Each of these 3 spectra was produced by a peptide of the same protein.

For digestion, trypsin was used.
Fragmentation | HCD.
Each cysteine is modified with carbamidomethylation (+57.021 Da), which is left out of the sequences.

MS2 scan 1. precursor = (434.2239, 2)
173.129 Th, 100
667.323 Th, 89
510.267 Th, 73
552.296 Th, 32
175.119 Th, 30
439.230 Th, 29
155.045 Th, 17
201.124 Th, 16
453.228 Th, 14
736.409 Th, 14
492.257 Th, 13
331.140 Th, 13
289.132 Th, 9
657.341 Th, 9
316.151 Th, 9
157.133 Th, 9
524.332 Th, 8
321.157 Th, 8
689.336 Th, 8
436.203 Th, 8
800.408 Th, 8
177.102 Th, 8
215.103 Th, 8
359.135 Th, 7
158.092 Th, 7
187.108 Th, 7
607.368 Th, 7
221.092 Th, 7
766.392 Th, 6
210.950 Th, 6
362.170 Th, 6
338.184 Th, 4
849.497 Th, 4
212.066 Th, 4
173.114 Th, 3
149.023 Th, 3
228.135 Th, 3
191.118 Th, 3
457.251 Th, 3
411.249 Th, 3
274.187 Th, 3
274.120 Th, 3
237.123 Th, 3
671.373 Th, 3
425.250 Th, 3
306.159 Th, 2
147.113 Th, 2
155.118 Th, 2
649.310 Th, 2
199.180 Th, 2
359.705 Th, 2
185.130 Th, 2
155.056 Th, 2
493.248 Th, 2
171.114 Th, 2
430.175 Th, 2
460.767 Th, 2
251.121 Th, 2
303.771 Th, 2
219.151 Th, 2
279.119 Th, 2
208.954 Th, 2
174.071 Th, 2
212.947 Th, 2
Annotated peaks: y1 +R at 175.119, y2 +M at 306.159, y3 +F at 453.228, y4 +V at 552.296, y5 +D at 667.323, y6 +V at 766.392, b2 +TV at 201.124, b3 +D at 316.151, y1-NH3 at 158.092, y2-NH3 at 289.132, y3-NH3 at 436.203, y5-H2O at 649.310, a2 at 173.129, internal-VD-CO at 187.108, internal-VD at 215.103, internal-FM-CO at 251.121, internal-FM at 279.119, internal-DVF at 362.170
Assignment: TVDVFMR (secure)

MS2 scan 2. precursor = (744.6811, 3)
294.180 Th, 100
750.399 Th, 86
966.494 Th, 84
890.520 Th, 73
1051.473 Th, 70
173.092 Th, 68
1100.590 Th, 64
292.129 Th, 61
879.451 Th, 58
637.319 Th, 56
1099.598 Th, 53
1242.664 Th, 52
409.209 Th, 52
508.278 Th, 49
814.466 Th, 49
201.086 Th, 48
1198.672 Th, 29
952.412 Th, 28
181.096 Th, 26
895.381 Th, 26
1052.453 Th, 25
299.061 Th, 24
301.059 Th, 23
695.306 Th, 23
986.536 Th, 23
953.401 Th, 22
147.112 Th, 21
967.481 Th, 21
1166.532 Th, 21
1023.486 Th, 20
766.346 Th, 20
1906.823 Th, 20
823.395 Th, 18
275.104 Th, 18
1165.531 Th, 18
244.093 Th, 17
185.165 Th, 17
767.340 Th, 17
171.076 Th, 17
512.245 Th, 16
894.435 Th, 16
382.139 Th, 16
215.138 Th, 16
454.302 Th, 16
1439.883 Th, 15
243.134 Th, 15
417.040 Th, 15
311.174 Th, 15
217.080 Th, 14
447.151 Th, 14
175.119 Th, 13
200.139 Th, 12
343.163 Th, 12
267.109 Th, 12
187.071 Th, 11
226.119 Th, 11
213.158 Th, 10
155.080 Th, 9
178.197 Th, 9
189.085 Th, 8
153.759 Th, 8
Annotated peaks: y1 +K at 147.112, y2 +F at 294.180, y3 +D at 409.209, y4 +V at 508.278, y5 +E at 637.319, y6 +I at 750.399, y7 +E at 879.451, y8 +S at 966.494, b2 +AE at 201.086, b6 at 695.306, b7 +A at 766.346, b8 +E at 895.381, b9 +G at 952.412, b10 +V at 1051.473, b11 +N at 1165.531, a2 at 173.092, internal-EG at 187.071, internal-EL-CO at 215.138, internal-SE at 217.080, internal-EL at 243.134, internal-EH at 267.109, internal-DEH at 382.139, b11 M+1 at 1166.532
Assignment: AELDEHAEGVNTSEIEVDFK (secure)

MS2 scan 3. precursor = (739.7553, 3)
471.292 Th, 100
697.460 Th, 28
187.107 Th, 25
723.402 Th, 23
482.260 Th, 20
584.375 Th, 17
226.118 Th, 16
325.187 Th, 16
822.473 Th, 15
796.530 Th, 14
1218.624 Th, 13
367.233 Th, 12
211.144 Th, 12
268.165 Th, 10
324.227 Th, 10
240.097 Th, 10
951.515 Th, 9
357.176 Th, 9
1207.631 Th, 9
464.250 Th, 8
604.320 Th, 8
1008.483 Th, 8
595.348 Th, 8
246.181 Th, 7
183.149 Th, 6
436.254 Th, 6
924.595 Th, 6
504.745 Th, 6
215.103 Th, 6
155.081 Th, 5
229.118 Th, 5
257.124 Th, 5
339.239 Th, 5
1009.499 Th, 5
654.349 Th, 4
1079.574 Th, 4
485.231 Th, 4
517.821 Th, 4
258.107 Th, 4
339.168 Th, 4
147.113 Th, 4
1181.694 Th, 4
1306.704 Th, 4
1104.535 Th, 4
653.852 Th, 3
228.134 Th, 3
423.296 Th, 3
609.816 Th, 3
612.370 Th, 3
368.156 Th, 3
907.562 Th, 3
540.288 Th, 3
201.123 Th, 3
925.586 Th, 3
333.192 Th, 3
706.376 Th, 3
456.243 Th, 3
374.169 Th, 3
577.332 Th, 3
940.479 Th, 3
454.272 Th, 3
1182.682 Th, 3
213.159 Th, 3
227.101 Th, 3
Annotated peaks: y1 +K at 147.113, y2 +V at 246.181, y4 +PQ at 471.292, y5 +I at 584.375, y6 +L at 697.460, y7 +V at 796.530, y8 +Q at 924.595, y10 +EQ at 1181.694, b2 +DV at 215.103, b5 +PGL at 482.260, y8-NH3 at 907.562, b5-H2O at 464.250, a2 at 187.107, internal-PG at 155.081, internal-IP-CO at 183.149, internal-DL-CO at 201.123, internal-IP at 211.144, internal-LV at 213.159, internal-PQ at 226.118, internal-QV at 228.134, internal-DL at 229.118, internal-EQ-H2O at 240.097, internal-QQ at 257.124, internal-EQ at 258.107, internal-PGL at 268.165, internal-LIP at 324.227, internal-PQV at 325.187, internal-DLQ at 357.176, internal-VPGL at 367.233, internal-VLIP at 423.296, internal-VDLQ at 456.243, internal-PGLVDL at 595.348
Assignment: DVPGLVDLQVEQQVLIPQVK (secure)

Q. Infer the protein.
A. CusA/CzcA family heavy metal efflux RND transporter (B9G79_08060, A0A1Z3N7U2, Bdellovibrio bacteriovorus).

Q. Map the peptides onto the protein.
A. AELDEHAEGVNTSEIEVDFK (607-626), DVPGLVDLQVEQQVLIPQVK (697-716), TVDVFMR (756-762).

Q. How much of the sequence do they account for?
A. 5% of the sequence (47 out of 1041 residues).